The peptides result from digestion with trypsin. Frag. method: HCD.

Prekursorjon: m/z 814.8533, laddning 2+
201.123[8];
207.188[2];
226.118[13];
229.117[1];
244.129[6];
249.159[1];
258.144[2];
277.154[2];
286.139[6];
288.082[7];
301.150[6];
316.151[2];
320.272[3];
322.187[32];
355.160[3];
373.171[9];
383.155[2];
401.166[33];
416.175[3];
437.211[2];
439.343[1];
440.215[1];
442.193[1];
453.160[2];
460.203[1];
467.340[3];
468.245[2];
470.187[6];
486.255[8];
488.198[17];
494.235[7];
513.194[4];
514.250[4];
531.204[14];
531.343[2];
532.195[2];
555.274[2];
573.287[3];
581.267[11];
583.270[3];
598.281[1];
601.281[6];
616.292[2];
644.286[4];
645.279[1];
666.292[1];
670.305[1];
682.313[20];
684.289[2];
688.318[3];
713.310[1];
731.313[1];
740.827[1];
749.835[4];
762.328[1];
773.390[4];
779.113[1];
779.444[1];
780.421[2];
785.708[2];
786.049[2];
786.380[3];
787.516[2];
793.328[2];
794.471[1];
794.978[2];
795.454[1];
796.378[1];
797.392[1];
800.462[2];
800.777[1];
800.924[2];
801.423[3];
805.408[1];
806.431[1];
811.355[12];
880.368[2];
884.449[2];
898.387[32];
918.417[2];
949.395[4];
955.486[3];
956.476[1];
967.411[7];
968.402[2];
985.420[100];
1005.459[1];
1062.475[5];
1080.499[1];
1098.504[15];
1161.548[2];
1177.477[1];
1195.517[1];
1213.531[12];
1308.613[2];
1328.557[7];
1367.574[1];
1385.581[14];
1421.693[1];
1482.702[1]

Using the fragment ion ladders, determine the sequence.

Precursor record: m/z 814.8533 | charge 2+ | neutral mass 1627.692 Da.

y-ion series, C-terminus onward, starting at 19.018 (water plus a proton):
y2 322.187: +303.169 = a gap that could be F + R
y3 437.211: +115.024 = D
y4 494.235: +57.024 = G
y5 581.267: +87.032 = S
y6 682.313: +101.046 = T
y7 811.355: +129.042 = E
y8 898.387: +87.032 = S
y9 985.420: +87.033 = S
y10 1098.504: +113.084 = L/I
y11 1213.531: +115.027 = D
y12 1328.557: +115.026 = D
y13 1385.581: +57.024 = G
From the final y ion to the whole peptide (MH+): 243.12 = a gap that could be D + K, or G + W, or R + S

The b series is read from the N-terminus and starts from a proton (1.007):
b2 244.129: +243.122 = a gap that could be D + K, or R + S
b3 301.150: +57.021 = G
b4 416.175: +115.025 = D
b5 531.204: +115.029 = D
b6 644.286: +113.082 = L/I
b7 731.313: +87.027 = S

Partial sequence: <243.122>GDDLSSETSGD<303.169>. Leu and Ile weigh the same, so both are written L.

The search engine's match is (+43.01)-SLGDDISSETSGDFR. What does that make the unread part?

(+43.01)-SL weighs 243.122, for the gap of 243.122.
FR weighs 303.170, for the gap of 303.169.
Whole peptide: calculated 1627.696 Da, measured 1627.692.

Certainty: very strong
Assignments:
201.12 → int IS
226.12 → b2-H2O+
229.12 → int DI
244.13 → b2+
286.14 → int LGD
288.08 → int GDD
301.15 → b3+
316.15 → int DIS
322.19 → y2+
401.17 → int LGDD
416.18 → b4+
437.21 → y3+
494.24 → y4+
513.19 → b5-H2O+
531.20 → b5+
581.27 → y5+
616.29 → a6+
644.29 → b6+
682.31 → y6+
684.29 → y13-H2O++
713.31 → b7-H2O+
731.31 → b7+
740.83 → y14-H2O++
749.84 → y14++
811.36 → y7+
898.39 → y8+
967.41 → y9-H2O+
968.40 → y9-NH3+
985.42 → y9+
1080.50 → y10-H2O+
1098.50 → y10+
1195.52 → y11-H2O+
1213.53 → y11+
1328.56 → y12+
1367.57 → y13-H2O+
1385.58 → y13+